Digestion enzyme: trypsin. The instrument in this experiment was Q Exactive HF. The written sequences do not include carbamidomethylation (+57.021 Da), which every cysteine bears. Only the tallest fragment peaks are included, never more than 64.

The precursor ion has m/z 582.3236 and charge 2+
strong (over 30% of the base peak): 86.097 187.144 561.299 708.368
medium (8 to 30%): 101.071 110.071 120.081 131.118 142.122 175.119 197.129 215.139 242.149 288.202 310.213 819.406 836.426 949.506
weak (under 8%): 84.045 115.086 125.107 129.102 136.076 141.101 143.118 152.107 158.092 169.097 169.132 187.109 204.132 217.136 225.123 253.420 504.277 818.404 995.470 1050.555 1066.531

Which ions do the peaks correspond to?
175.12: y1+ +R, 288.20: y2+ +L, 504.28: y4+ +SE, 561.30: y5+ +G, 708.37: y6+ +F, 836.43: y7+ +Q, 949.51: y8+ +L, 1050.56: y9+ +T, 215.14: b2+ +LT, 158.09: y1-NH3+, 819.41: y7-NH3+, 197.13: b2-H2O+, 310.21: b3-H2O+, 187.14: a2+, 242.15: internal-LQ, 84.05: imm(E-H2O), 86.10: imm(L/I), 101.07: imm(Q), 120.08: imm(F)

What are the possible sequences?
LTLQFGSELR
Confidence: secure